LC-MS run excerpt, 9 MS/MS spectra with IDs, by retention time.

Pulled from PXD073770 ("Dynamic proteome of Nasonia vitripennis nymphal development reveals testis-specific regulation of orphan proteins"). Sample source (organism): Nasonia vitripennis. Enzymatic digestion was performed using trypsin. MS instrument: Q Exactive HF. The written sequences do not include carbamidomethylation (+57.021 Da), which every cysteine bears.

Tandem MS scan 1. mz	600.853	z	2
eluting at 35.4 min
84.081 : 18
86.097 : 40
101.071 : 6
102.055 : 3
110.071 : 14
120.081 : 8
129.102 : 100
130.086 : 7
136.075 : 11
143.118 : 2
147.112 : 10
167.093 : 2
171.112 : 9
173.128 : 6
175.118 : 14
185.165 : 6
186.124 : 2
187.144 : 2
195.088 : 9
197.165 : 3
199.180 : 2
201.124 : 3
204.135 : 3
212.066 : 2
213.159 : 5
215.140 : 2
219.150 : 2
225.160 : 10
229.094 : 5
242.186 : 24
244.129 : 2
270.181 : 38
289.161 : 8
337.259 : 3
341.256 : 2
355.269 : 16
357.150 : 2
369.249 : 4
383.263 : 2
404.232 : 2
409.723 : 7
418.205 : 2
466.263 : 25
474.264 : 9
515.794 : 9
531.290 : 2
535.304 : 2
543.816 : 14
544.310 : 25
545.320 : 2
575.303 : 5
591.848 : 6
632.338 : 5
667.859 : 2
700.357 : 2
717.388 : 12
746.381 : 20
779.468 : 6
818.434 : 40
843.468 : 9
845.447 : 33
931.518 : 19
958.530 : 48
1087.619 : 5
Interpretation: LGVITDKGIER [high]
Labelled peaks: 818.43 y7, 86.10 L/I immonium, 270.18 b3, 544.31 y10(2+), 466.26 y8(2+), 242.19 a3, 931.52 y8, 84.08 K-NH3 immonium, 175.12 y1, 717.39 y6, 515.79 y9(2+), 474.26 y4, 171.11 b2, 409.72 y7(2+), 185.17 VI-CO internal, 591.85 prec-H2O(2+), 213.16 VI internal, 102.06 E immonium, 187.14 IT-CO internal, 215.14 IT internal, 186.12 KG internal, 143.12 a2, 700.36 y6-NH3, 383.26 b4, 535.30 y10-H2O(2+), 244.13 DK internal
Probably co-isolated: IKIVNTLENR [z=2] - 289.16 y2, 355.27 b3, 418.21 y3, 531.29 y4, 632.34 y5, 746.38 y6, 845.45 y7, 958.53 y8

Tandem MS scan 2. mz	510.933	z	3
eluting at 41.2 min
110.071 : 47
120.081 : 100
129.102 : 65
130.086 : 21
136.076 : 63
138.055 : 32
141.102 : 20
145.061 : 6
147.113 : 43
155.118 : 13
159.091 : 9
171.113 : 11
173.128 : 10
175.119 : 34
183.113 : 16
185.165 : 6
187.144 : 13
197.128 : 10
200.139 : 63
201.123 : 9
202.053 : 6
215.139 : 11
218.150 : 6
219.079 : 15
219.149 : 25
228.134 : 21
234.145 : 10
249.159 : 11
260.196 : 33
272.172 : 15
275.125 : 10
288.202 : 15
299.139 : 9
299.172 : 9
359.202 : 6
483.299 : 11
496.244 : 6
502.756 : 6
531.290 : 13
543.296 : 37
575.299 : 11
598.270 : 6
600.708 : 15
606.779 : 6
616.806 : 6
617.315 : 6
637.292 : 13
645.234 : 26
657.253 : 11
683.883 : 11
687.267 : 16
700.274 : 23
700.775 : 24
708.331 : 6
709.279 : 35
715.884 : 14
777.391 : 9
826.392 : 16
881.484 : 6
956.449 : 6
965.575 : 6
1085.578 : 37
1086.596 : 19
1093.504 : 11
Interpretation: NLAM[+15.9949]PGEDAKLDLK [fairly high]
Labelled peaks: 129.10 y1-H2O, 200.14 a2, 147.11 y1, 1085.58 y10, 543.30 y10(2+), 260.20 y2, 228.13 b2, 130.09 y1-NH3, 299.17 b3, 616.81 y11(2+)

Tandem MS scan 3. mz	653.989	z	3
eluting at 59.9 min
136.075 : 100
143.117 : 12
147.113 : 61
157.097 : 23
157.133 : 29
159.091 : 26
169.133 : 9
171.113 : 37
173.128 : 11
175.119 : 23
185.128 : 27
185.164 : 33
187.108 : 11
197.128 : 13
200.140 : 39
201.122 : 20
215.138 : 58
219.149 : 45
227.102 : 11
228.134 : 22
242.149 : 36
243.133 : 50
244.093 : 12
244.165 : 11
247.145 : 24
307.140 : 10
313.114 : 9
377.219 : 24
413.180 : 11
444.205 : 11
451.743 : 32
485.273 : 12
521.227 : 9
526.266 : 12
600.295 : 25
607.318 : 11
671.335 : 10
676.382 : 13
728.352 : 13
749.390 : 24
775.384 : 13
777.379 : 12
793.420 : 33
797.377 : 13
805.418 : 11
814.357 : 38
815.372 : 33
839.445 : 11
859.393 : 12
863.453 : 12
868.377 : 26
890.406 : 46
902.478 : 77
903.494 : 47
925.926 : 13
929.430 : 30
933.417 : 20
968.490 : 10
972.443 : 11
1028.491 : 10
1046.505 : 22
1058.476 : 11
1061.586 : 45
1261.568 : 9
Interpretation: KGEGIDAGSNEPEWIVMK [high]
Labelled peaks: 902.48 y7, 147.11 y1, 451.74 y7(2+), 929.43 b10, 159.09 W immonium, 600.30 b6, 377.22 y3, 728.35 b8, 676.38 y5, 797.38 b9-H2O, 244.09 GEG internal, 485.27 b5, 526.27 PEWI internal, 1058.48 b11, 805.42 y6, 413.18 PEW internal, 671.34 b7, 521.23 b11-NH3(2+)

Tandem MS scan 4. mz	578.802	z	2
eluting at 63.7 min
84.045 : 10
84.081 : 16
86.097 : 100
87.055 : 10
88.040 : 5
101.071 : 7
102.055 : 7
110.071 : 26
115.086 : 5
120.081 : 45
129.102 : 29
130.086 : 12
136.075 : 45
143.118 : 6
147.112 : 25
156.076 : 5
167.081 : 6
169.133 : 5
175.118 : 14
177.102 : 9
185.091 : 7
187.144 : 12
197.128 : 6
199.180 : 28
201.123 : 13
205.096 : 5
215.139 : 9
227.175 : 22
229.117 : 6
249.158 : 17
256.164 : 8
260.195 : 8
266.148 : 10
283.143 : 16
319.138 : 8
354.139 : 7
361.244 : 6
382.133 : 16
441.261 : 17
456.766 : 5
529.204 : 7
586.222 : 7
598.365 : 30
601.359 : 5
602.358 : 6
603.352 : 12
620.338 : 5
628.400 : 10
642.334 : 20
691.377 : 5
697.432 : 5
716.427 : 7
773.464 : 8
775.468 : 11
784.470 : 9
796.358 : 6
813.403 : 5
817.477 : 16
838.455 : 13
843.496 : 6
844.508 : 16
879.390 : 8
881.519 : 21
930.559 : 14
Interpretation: [+42.0106]-SDHFGPITLK [high]
Labelled peaks: 86.10 L/I immonium, 120.08 F immonium, 129.10 y1-H2O, 110.07 H immonium, 147.11 y1, 84.08 K-NH3 immonium, 382.13 b3, 130.09 y1-NH3, 775.47 y7, 628.40 y6, 879.39 b8-H2O, 260.20 y2, 354.14 a3, 586.22 b5, 529.20 b4, 102.06 a1, 796.36 b7, 361.24 y3, 456.77 y8(2+), 88.04 D immonium

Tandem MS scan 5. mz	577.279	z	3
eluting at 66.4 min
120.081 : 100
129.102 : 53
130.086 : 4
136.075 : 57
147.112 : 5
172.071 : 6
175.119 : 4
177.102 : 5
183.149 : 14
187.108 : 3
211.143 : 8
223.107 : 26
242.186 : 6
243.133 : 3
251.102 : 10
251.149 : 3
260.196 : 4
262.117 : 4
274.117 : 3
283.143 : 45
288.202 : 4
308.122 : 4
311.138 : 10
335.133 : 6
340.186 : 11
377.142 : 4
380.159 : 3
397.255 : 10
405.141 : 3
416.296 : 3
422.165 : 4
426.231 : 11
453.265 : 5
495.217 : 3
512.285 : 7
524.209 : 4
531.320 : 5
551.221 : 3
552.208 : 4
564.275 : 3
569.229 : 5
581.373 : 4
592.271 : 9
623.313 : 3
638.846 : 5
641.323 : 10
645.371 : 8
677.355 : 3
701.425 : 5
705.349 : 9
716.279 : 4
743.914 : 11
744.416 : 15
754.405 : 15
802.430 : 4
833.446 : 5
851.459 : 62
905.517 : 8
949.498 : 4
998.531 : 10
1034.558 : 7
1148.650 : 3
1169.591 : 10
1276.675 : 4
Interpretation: FYSYGNFPLEDHLK [high]
Labelled peaks: 120.08 F immonium, 851.46 y7, 136.08 Y immonium, 129.10 y1-H2O, 283.14 a2, 223.11 YS-CO internal, 754.41 y6, 183.15 PL-CO internal, 426.23 y7(2+), 340.19 PLE internal, 397.26 y3, 998.53 y8, 641.32 y5, 251.10 YS internal, 1169.59 y10, 311.14 b2, 592.27 PLEDH internal, 211.14 PL internal, 512.29 y4, 335.13 YGN internal, 242.19 y2-H2O, 172.07 GN internal, 833.45 y7-H2O, 147.11 y1, 422.17 SYGN internal, 260.20 y2, 262.12 NF internal, 308.12 SYG internal, 130.09 y1-NH3, 495.22 LEDH internal, 623.31 y5-H2O, 243.13 LE internal, 251.15 HL internal, 380.16 b3-H2O

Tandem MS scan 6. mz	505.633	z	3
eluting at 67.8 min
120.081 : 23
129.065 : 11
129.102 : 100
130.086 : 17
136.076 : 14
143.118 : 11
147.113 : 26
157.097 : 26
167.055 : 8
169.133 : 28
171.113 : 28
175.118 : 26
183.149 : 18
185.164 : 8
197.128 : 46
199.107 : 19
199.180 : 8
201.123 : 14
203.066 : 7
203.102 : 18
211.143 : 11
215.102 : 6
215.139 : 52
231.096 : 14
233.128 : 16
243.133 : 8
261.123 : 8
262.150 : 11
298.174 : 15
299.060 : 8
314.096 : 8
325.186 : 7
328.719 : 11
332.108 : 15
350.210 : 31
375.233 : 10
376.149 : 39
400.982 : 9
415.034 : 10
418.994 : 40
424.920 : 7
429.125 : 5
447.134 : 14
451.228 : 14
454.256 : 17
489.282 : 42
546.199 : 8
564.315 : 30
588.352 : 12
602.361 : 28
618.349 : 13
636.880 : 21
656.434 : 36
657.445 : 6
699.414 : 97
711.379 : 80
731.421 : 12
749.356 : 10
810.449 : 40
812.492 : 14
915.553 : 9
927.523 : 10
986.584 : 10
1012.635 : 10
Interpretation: EIPYDIKPISLVK [fairly high]
Labelled peaks: 129.10 y1-H2O, 215.14 a2, 656.43 y6, 147.11 y1, 636.88 y11(2+), 130.09 y1-NH3, 136.08 Y immonium, 588.35 y10(2+), 328.72 y6(2+), 1012.64 y9, 243.13 b2, 424.92 y11(3+)

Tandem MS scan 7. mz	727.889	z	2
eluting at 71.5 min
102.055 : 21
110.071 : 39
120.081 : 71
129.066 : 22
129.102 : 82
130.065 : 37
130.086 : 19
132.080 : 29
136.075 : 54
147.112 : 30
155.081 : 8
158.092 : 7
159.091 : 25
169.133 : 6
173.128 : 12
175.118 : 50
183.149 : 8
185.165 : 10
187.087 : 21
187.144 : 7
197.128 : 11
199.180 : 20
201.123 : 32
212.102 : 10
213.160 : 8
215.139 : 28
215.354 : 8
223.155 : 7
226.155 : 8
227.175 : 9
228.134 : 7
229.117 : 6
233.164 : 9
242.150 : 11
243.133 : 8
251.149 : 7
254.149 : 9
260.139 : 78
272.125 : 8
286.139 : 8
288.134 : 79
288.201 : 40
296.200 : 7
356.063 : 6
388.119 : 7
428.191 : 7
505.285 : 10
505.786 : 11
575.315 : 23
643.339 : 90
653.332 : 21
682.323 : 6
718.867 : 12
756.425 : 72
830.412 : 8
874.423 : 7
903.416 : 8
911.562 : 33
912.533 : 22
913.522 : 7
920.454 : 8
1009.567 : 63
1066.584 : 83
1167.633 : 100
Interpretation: TWTGPGVLPEELR [high]
Labelled peaks: 1167.63 y11, 643.34 y5, 1066.58 y10, 288.13 b2, 260.14 a2, 756.43 y6, 1009.57 y9, 175.12 y1, 288.20 y2, 215.14 EL-CO internal, 159.09 W immonium, 575.32 y11-H2O(2+), 102.06 E immonium, 718.87 prec-H2O(2+), 505.79 y9(2+) 13C, 185.17 VL-CO internal, 505.29 y9(2+), 212.10 GPG internal, 254.15 PGV internal, 155.08 GP internal, 243.13 EL internal, 213.16 VL internal, 158.09 y1-NH3, 428.19 b4-H2O

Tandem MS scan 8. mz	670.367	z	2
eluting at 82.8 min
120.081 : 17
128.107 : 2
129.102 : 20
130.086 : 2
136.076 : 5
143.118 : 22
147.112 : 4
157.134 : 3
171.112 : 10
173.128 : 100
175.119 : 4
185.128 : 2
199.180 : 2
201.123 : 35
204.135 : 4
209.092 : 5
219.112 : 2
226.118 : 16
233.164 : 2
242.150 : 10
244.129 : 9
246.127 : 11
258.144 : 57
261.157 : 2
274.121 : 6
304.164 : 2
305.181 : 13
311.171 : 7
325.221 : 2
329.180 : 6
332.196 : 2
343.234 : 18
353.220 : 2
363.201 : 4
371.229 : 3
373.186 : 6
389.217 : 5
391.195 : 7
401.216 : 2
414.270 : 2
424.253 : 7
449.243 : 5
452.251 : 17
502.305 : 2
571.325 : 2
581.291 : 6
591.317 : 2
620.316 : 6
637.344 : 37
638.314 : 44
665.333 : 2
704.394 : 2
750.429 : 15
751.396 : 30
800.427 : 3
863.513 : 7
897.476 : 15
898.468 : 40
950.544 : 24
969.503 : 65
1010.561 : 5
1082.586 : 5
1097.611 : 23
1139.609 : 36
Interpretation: SIGIAFIGEFTGK [high]
Labelled peaks: 173.13 a2, 969.50 y9, 258.14 b3, 638.31 y6, 898.47 y8, 1139.61 y11, 201.12 b2, 751.40 y7, 143.12 IG-CO internal, 129.10 y1-H2O, 343.23 a4, 452.25 y4, 120.08 F immonium, 305.18 y3, 171.11 IG internal, 242.15 GIA internal, 424.25 b5-H2O, 581.29 y5, 389.22 GIAF internal, 1082.59 y10, 204.14 y2, 147.11 y1, 157.13 IA-CO internal, 371.23 b4, 571.33 b6-H2O, 332.20 IAF internal, 219.11 AF internal, 261.16 FI internal, 130.09 y1-NH3, 233.16 FI-CO internal, 185.13 IA internal, 353.22 b4-H2O

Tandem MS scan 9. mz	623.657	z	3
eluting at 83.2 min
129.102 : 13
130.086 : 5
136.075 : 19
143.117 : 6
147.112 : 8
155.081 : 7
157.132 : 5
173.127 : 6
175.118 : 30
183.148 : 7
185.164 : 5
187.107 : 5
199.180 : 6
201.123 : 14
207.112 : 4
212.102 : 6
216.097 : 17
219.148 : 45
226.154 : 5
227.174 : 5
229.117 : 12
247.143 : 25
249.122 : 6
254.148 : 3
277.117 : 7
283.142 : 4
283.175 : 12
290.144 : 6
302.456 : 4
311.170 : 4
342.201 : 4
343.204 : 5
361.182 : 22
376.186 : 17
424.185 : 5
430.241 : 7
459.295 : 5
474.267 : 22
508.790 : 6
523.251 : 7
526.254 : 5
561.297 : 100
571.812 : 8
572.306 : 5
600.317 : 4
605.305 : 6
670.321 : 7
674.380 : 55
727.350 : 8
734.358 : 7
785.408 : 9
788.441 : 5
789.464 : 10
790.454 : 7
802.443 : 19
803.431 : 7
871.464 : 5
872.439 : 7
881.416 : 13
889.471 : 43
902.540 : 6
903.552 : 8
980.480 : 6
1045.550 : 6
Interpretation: FVEFFGPGVSQLSIADR [high]
Labelled peaks: 561.30 y5, 674.38 y6, 219.15 a2, 889.47 y8, 175.12 y1, 247.14 b2, 361.18 y3, 474.27 y4, 802.44 y7, 376.19 b3, 216.10 SQ internal, 201.12 LS internal, 881.42 b8, 229.12 VE internal, 785.41 y7-NH3, 727.35 b6, 571.81 y11(2+), 670.32 b5, 155.08 GP internal, 277.12 EF internal, 523.25 b4, 872.44 y8-NH3, 173.13 LS-CO internal, 1045.55 y10, 212.10 GPG internal, 290.14 y2, 980.48 b9, 249.12 EF-CO internal, 424.19 EFF internal, 871.46 y8-H2O, 187.11 VS internal, 600.32 y12(2+), 311.17 GPGV internal, 254.15 PGV internal